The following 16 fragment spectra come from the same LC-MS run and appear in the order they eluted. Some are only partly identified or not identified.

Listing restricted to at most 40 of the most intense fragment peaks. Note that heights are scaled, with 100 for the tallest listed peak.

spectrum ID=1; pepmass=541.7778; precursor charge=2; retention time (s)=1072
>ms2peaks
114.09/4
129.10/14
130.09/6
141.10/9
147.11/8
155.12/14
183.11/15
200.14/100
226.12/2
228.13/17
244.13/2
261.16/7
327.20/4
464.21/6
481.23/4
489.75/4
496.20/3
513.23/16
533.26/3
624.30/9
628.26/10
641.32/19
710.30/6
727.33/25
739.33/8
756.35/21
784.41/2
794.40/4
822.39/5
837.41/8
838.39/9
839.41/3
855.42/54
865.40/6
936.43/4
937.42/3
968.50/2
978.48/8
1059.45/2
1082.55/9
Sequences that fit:
1. NIVDKTENK and a sodium ion in place of a proton (+21.982 Da), position not fixed by the fragments (confidence 90%)
Measured neutral mass: 1081.541 Da
Assigned peaks: 147.11 y1, 261.16 y2, 513.23 y4, 641.32 y5, 756.35 y6, 855.42 y7, 968.50 y8, 228.13 b2, 327.20 b3, 822.39 b7, 936.43 b8, 129.10 y1-H2O, 130.09 y1-NH3, 244.13 y2-NH3, 496.20 y4-NH3, 624.30 y5-NH3, 739.33 y6-NH3, 837.41 y7-H2O, 838.39 y7-NH3, 200.14 a2, 794.40 a7, 533.26 parent-NH3^2+, 1082.55 parent

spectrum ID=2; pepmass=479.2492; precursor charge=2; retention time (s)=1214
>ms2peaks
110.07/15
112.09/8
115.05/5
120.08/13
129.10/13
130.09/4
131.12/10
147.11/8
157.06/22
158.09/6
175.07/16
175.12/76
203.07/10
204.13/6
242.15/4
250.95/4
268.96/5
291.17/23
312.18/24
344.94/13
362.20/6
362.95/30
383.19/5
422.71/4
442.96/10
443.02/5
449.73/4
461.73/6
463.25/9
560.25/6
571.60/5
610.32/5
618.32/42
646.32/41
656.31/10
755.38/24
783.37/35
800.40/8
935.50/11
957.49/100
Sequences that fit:
1. IQGVPEHR with a sodium ion in place of a proton (+21.982 Da); the site is not settled (confidence 90%)
Measured neutral mass: 956.484 Da
Assigned peaks: 175.12 y1, 312.18 y2, 560.25 y4, 422.71 y7^2+, 242.15 b2, 646.32 b6, 783.37 b7, 158.09 y1-NH3, 383.19 b7-H2O^2+, 618.32 a6, 755.38 a7, 957.49 parent, 110.07 immonium H, 112.09 immonium R-NH3

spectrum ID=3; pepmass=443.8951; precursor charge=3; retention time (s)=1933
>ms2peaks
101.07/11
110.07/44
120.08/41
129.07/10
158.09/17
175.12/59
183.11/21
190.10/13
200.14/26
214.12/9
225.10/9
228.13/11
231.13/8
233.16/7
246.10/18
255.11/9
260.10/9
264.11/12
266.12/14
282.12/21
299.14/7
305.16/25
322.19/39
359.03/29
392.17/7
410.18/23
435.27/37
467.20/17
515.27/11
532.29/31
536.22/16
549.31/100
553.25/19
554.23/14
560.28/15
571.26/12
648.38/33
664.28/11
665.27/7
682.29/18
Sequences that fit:
1. GSHQGSQVNLFR (confidence 99%)
Mass error: +3.7 ppm | Bond coverage: 9 of 11 | Measured neutral mass: 1328.663 Da | Order taken from the database: G1-H3
Assigned peaks: 175.12 y1, 322.19 y2, 435.27 y3, 549.31 y4, 648.38 y5, 282.12 b3, 410.18 b4, 467.20 b5, 554.23 b6, 682.29 b7, 158.09 y1-NH3, 305.16 y2-NH3, 532.29 y4-NH3, 264.11 b3-H2O, 392.17 b4-H2O, 225.10 b5-H2O^2+, 536.22 b6-H2O, 664.28 b7-H2O, 665.27 b7-NH3, 200.14 internal QV-CO, 214.12 internal VN, 228.13 internal QV, 266.12 internal HQ, 110.07 immonium H, 120.08 immonium F

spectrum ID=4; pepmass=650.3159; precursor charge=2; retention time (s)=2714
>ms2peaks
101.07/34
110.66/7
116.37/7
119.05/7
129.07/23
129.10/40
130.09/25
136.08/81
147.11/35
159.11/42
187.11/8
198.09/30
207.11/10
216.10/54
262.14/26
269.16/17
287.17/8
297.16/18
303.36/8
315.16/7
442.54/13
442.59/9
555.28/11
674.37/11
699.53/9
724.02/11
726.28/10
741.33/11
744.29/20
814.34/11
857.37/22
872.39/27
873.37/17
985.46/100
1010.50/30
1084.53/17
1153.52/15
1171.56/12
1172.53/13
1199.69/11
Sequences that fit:
1. GASVLMGETGLDK + a sodium ion in place of a proton (+21.982 Da) (site open) (confidence 90%)
Measured neutral mass: 1298.617 Da
Assigned peaks: 147.11 y1, 262.14 y2, 741.33 y7, 872.39 y8, 985.46 y9, 1084.53 y10, 1171.56 y11, 129.07 b2, 216.10 b3, 315.16 b4, 1153.52 b12, 129.10 y1-H2O, 130.09 y1-NH3, 198.09 b3-H2O, 297.16 b4-H2O, 101.07 a2, 287.17 a4, 159.11 internal SV-CO, 187.11 internal SV

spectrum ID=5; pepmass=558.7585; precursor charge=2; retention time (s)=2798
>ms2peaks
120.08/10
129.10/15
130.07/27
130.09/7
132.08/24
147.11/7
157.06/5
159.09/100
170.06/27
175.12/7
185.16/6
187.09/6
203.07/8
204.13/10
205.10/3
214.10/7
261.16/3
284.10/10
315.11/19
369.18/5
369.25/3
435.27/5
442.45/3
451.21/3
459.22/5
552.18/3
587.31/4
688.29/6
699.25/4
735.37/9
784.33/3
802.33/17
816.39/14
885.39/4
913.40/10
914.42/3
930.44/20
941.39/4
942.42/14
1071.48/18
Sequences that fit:
1. WNNDFITGK with a sodium ion in place of a proton (+21.982 Da) (unlocalised) (confidence 90%)
Measured neutral mass: 1115.502 Da
Assigned peaks: 147.11 y1, 204.13 y2, 816.39 y7, 930.44 y8, 552.18 b4, 699.25 b5, 129.10 y1-H2O, 130.09 y1-NH3, 913.40 y8-NH3, 284.10 b2-NH3, 120.08 immonium F, 159.09 immonium W

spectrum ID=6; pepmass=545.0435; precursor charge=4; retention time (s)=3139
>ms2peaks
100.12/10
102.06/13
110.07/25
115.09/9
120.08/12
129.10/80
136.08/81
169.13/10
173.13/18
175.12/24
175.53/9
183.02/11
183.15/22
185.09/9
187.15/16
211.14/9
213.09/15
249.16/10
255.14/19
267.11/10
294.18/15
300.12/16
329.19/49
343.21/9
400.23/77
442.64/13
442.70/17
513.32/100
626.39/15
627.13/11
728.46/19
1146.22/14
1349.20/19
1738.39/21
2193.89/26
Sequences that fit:
1. KYKQDNPDSYPLTILAGPR isolated at M+1 (confidence 90%)
Bond coverage: 5 of 18 | Measured neutral mass: 2176.145 Da (M+1 peak) | Order taken from the database: K1-T13, G17-P18
Assigned peaks: 175.12 y1, 329.19 y3, 400.23 y4, 513.32 y5, 626.39 y6, 255.14 y2-NH3, 183.15 internal PL-CO, 185.09 internal PD-CO, 211.14 internal PL, 213.09 internal PD, 300.12 internal PDS, 136.08 immonium Y

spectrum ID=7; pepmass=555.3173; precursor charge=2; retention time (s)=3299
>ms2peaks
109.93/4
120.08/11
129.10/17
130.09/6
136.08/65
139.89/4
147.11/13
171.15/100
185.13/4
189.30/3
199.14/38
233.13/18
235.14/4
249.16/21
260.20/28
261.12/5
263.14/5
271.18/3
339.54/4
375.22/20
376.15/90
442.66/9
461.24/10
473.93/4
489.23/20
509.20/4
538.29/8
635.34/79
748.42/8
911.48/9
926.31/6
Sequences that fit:
1. VVYLPYDLK (confidence 99%)
Mass error: +2.9 ppm | Bond coverage: 7 of 8 | Measured neutral mass: 1108.620 Da | Order taken from the database: none
Assigned peaks: 147.11 y1, 260.20 y2, 375.22 y3, 538.29 y4, 635.34 y5, 748.42 y6, 911.48 y7, 199.14 b2, 129.10 y1-H2O, 130.09 y1-NH3, 171.15 a2, 233.13 internal PY-CO, 235.14 internal VY-CO, 261.12 internal PY, 263.14 internal VY, 376.15 internal PYD, 489.23 internal LPYD, 136.08 immonium Y

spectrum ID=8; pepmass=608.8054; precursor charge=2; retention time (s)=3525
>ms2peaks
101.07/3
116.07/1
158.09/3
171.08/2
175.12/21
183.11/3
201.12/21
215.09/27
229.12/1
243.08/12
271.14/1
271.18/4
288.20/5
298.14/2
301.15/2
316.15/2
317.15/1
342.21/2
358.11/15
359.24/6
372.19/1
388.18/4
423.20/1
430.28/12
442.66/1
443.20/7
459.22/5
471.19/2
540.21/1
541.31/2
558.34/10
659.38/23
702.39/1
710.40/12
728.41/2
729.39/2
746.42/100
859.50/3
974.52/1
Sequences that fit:
1. C(+39.99)VDISTQAAIR (confidence 65%)
2. C(+39.99)VDISTQAALR (confidence 10%)
The sequence fits with Ile and with Leu.
Measured neutral mass: 1215.596 Da
Assigned peaks, assuming the first: 175.12 y1, 288.20 y2, 359.24 y3, 430.28 y4, 558.34 y5, 659.38 y6, 746.42 y7, 859.50 y8, 974.52 y9, 243.08 b2, 358.11 b3, 471.19 b4, 158.09 y1-NH3, 271.18 y2-NH3, 342.21 y3-NH3, 541.31 y5-NH3, 728.41 y7-H2O, 729.39 y7-NH3, 540.21 b5-H2O, 215.09 a2, 443.20 a4, 183.11 internal IS-H2O, 201.12 internal IS, 229.12 internal DI, 271.14 internal QAA, 298.14 internal DIS-H2O, 301.15 internal TQA, 316.15 internal DIS, 317.15 internal STQ, 372.19 internal TQAA, 388.18 internal STQA, 101.07 immonium Q

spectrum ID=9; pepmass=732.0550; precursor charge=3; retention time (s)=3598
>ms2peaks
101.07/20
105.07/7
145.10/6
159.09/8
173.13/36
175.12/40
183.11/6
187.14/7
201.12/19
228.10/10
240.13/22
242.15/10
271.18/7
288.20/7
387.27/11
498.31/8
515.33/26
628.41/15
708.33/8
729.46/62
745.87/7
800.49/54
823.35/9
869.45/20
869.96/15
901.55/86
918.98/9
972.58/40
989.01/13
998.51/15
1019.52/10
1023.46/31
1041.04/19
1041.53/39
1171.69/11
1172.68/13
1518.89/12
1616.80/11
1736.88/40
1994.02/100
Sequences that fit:
1. LSGTVSQNVDAQATATLQVLR, carrying a sodium ion in place of a proton (+21.982 Da) at an undetermined site (confidence 90%)
Measured neutral mass: 2193.143 Da
Assigned peaks: 175.12 y1, 288.20 y2, 387.27 y3, 515.33 y4, 628.41 y5, 729.46 y6, 800.49 y7, 901.55 y8, 972.58 y9, 1171.69 y11, 1736.88 y16, 1994.02 y19, 1041.04 y20^2+, 201.12 b2, 1023.46 b10, 271.18 y2-NH3, 498.31 y4-NH3, 989.01 y19-NH3^2+, 183.11 b2-H2O, 240.13 b3-H2O, 869.45 b9-NH3, 173.13 a2, 242.15 internal LQ, 101.07 immonium Q

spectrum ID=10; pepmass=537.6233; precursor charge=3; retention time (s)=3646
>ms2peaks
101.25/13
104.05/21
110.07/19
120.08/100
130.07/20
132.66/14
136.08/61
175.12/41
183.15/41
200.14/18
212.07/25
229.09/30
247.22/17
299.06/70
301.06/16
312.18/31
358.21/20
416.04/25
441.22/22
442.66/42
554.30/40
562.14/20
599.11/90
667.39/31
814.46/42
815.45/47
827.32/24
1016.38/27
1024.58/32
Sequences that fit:
1. NNNIMPIFIIEHR (confidence 99%)
Mass error: +5.1 ppm | Bond coverage: 8 of 12 | Measured neutral mass: 1609.848 Da | Order taken from the database: N3-M5, P6-I7
Assigned peaks: 175.12 y1, 312.18 y2, 441.22 y3, 554.30 y4, 667.39 y5, 814.46 y6, 1024.58 y8, 229.09 b2, 212.07 b2-NH3, 358.21 internal PIF, 104.05 immonium M, 110.07 immonium H, 120.08 immonium F

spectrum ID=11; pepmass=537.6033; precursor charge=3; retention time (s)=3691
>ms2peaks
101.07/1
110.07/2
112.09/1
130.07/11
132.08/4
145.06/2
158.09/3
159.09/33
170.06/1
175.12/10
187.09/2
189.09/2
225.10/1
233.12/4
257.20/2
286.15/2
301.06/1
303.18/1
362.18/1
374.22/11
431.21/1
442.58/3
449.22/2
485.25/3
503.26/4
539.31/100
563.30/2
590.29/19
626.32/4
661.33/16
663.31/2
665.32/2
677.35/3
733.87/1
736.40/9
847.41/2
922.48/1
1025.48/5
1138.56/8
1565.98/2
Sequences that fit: no reliable match
Measured neutral mass: 1609.788 Da

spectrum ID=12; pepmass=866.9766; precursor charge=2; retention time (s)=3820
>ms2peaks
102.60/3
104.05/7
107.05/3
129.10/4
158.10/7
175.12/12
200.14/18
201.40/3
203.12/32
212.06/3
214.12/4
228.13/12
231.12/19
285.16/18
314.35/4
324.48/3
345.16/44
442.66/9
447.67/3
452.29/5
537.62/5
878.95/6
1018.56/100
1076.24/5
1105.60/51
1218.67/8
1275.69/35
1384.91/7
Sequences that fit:
1. MVNLGLSPALTQVAYR (confidence 90%)
Mass error: +2.6 ppm | Bond coverage: 7 of 15 | Measured neutral mass: 1731.939 Da | Order taken from the database: M1-V2, P8-Y15
Assigned peaks: 175.12 y1, 1018.56 y9, 1105.60 y10, 1218.67 y11, 1275.69 y12, 231.12 b2, 345.16 b3, 203.12 a2, 200.14 internal NL-CO, 214.12 internal VN, 228.13 internal NL, 285.16 internal NLG, 104.05 immonium M

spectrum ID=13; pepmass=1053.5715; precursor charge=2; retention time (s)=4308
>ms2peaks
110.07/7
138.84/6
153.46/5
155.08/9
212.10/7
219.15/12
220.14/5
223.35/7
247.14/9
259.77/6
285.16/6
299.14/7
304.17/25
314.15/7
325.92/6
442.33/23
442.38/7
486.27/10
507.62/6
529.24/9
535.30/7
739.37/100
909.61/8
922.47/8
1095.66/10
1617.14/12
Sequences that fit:
1. VFGLNPGIGLAAGSIPLTGGHGT (confidence 60%)
Measured neutral mass: 2105.128 Da
Assigned peaks: 314.15 y3, 529.24 y6, 739.37 y8, 247.14 b2, 304.17 b3, 219.15 a2, 155.08 internal PG, 212.10 internal NP, 285.16 internal GLN, 110.07 immonium H

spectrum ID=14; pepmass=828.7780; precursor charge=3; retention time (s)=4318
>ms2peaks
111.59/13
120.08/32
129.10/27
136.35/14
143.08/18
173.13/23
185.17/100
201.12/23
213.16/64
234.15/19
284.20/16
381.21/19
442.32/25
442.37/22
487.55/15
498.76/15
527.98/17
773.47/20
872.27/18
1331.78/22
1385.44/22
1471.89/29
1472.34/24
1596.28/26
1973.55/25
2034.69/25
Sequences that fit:
1. VLAAAFSIDNTDDLILSDKVFSK isolated at M+2 (confidence 60%)
Measured neutral mass: 2483.312 Da (M+2 peak)
Assigned peaks: 234.15 y2, 381.21 y3, 213.16 b2, 284.20 b3, 129.10 y1-H2O, 185.17 a2, 143.08 internal AA, 173.13 internal SI-CO, 201.12 internal SI, 120.08 immonium F

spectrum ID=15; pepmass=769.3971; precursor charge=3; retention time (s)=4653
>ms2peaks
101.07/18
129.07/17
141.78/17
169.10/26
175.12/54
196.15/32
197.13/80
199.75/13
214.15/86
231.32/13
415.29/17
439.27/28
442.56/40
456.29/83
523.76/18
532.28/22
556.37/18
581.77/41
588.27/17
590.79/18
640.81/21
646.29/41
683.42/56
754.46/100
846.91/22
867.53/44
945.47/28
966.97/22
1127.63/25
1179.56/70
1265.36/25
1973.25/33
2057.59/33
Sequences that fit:
1. QLGLTTPTTLDEMIAQVPAIR, carrying a calcium ion in place of two protons (+37.947 Da) at an undetermined site (confidence 40%)
Measured neutral mass: 2305.169 Da
Assigned peaks: 175.12 y1, 456.29 y4, 683.42 y6, 754.46 y7, 867.53 y8, 1127.63 y10, 640.81 y11^2+, 1179.56 b11, 439.27 y4-NH3, 101.07 a1, 214.15 a2, 169.10 internal PA, 197.13 internal VP

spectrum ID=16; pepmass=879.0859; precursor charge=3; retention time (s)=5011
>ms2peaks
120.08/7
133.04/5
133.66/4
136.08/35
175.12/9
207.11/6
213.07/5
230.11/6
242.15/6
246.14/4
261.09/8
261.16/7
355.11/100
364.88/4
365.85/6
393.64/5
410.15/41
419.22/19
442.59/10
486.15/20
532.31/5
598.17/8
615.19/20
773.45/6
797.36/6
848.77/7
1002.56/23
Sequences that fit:
1. C(+57.02)PN(-17.03)MEILYC(+57.02)AGNNITQLQLSANK (confidence 40%)
Measured neutral mass: 2634.236 Da
Assigned peaks: 261.16 y2, 419.22 y4, 532.31 y5, 773.45 y7, 1002.56 y9, 355.11 b3, 486.15 b4, 615.19 b5, 598.17 b5-NH3, 133.04 a1, 230.11 internal TQ, 242.15 internal QL, 261.09 internal ME, 136.08 immonium Y

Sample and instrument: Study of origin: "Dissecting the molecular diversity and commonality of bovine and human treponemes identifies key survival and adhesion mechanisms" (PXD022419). Proteins were proteolysed with trypsin. The mass spectrometer used for acquisition was Q Exactive.